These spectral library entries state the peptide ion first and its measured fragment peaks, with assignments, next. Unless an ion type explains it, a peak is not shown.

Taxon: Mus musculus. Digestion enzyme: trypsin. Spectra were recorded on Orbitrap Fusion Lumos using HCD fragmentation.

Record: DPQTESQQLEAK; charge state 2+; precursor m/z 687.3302
129.10 : 0.355 (y1-18) / 130.09 : 0.126 (y1-17) / 147.11 : 0.293 (y1) /
185.09 : 0.472 (a2) / 195.08 : 0.110 (b2-18) / 201.12 : 0.082 (y2-17) /
213.09 : 0.231 (b2) / 218.15 : 0.344 (y2) / 226.12 : 0.209 (int PQ) /
230.11 : 0.147 (int QT) / 323.14 : 0.093 (b3-18) / 329.18 : 0.142 (y3-18) /
341.15 : 0.222 (b3) / 347.19 : 0.195 (y3) / 424.18 : 0.138 (b4-18) /
442.19 : 0.134 (b4) / 460.28 : 0.171 (y4) / 553.22 : 0.096 (b5-18) /
571.24 : 0.064 (b5) / 572.29 : 0.215 (y10-18(2+)) / 588.34 : 0.153 (y5) /
620.81 : 0.215 (y11-18(2+)) / 629.82 : 0.239 (y11(2+)) / 678.33 : 0.220 (prec-18(2+)) /
716.39 : 0.100 (y6) / 803.43 : 0.646 (y7) / 914.46 : 0.062 (y8-18) /
932.47 : 0.533 (y8) / 1015.50 : 0.102 (y9-18) / 1033.52 : 1.000 (y9) /
1143.56 : 0.063 (y10-18) / 1144.55 : 0.227 (y10-17) / 1161.58 : 0.317 (y10)
Assignment confidence: secure, 99%

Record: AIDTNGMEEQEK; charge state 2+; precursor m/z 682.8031
129.10 : 0.521 (y1-18) / 130.09 : 0.165 (y1-17) / 147.11 : 0.403 (y1) /
157.13 : 1.000 (a2) / 185.13 : 0.449 (b2) / 300.16 : 0.151 (b3) /
533.26 : 0.121 (y4) / 662.30 : 0.157 (y5) / 850.36 : 0.404 (y7) /
1065.45 : 0.292 (y9) / 1162.47 : 0.123 (y10-18) / 1163.46 : 0.128 (y10-17) /
1180.48 : 0.586 (y10)
Assignment confidence: secure, 99%

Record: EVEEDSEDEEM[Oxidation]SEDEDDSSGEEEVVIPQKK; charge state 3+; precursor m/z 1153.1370
201.12 : 0.266 (a2) / 211.11 : 0.104 (b2-18) / 226.12 : 0.048 (int PQ) /
229.12 : 0.104 (b2) / 241.08 : 0.073 (int EE-18) / 245.08 : 0.030 (int ED) /
259.09 : 0.099 (int EE) / 275.21 : 0.059 (y2) / 340.15 : 0.084 (b3-18) /
354.21 : 0.077 (int PQK) / 356.11 : 0.090 (int EED-18) / 358.16 : 0.067 (b3) /
374.12 : 0.079 (int EED) / 459.21 : 0.029 (a4) / 469.19 : 0.036 (b4-18) /
487.20 : 0.025 (b4) / 500.32 : 1.000 (y4) / 602.23 : 0.025 (b5) /
613.40 : 0.191 (y5) / 671.25 : 0.049 (b6-18) / 712.47 : 0.134 (y6) /
715.38 : 0.027 (y13(2+)) / 811.54 : 0.061 (y7) / 933.33 : 0.028 (b8) /
940.58 : 0.040 (y8) / 952.43 : 0.047 (y17(2+)) / 1016.96 : 0.027 (y18(2+)) /
1060.48 : 0.081 (y19(2+)) / 1069.62 : 0.050 (y9) / 1133.99 : 0.070 (y20(2+)) /
1191.41 : 0.031 (b10) / 1198.51 : 0.040 (y21(2+)) / 1255.69 : 0.046 (y11) /
1263.04 : 0.052 (y22(2+)) / 1320.55 : 0.090 (y23(2+)) / 1342.73 : 0.028 (y12) /
1385.07 : 0.044 (y24(2+)) / 1420.09 : 0.030 (y25-17(2+)) / 1428.59 : 0.061 (y25(2+)) /
1429.76 : 0.051 (y13) / 1486.11 : 0.048 (y26(2+)) / 1544.78 : 0.036 (y14) /
1550.63 : 0.028 (y27(2+)) / 1615.14 : 0.034 (y28(2+)) / 1659.81 : 0.025 (y15)
Assignment confidence: secure, 99%

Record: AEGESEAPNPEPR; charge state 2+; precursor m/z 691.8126
173.09 : 0.148 (a2) / 175.12 : 0.032 (y1) / 187.07 : 0.078 (int EG) /
199.07 : 0.027 (int ES-18) / 201.09 : 0.203 (b2) / 212.10 : 0.024 (int PN) /
217.08 : 0.038 (int ES) / 256.09 : 0.023 (int GES-18) / 258.11 : 0.132 (b3) /
270.11 : 0.033 (int SEA-18) / 272.17 : 0.206 (y2) / 274.10 : 0.052 (int GES) /
288.12 : 0.071 (int SEA) / 341.15 : 0.024 (int NPE) / 355.18 : 0.038 (y6(2+)) /
359.16 : 0.057 (a4) / 369.14 : 0.034 (b4-18) / 387.15 : 0.072 (b4) /
456.17 : 0.062 (b5-18) / 474.18 : 0.049 (b5) / 498.27 : 0.168 (y4) /
585.21 : 0.048 (b6-18) / 603.23 : 0.041 (b6) / 612.31 : 0.049 (y5) /
656.25 : 0.051 (b7-18) / 674.26 : 0.048 (b7) / 682.81 : 0.030 (prec-18(2+)) /
709.36 : 1.000 (y6) / 780.40 : 0.402 (y7) / 909.44 : 0.211 (y8) /
996.47 : 0.445 (y9) / 1125.53 : 0.039 (y10) / 1182.54 : 0.263 (y11)
Assignment confidence: secure, 99%

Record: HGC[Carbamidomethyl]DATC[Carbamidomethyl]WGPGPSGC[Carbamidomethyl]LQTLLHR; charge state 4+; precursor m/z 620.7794
159.09 : 1.000 (immonium W) / 175.12 : 0.314 (y1) / 261.16 : 0.245 (y4-17(2+)) /
425.26 : 0.146 (y3) / 541.18 : 0.147 (b5) / 624.22 : 0.204 (b6-18) /
639.39 : 0.214 (y5) / 641.34 : 0.373 (y11(2+)) / 642.23 : 0.147 (b6) /
669.85 : 0.249 (y12(2+)) / 718.38 : 0.961 (y13(2+)) / 746.89 : 0.522 (y14(2+)) /
767.45 : 0.149 (y6) / 802.26 : 0.407 (b7)
Assignment confidence: secure, 99%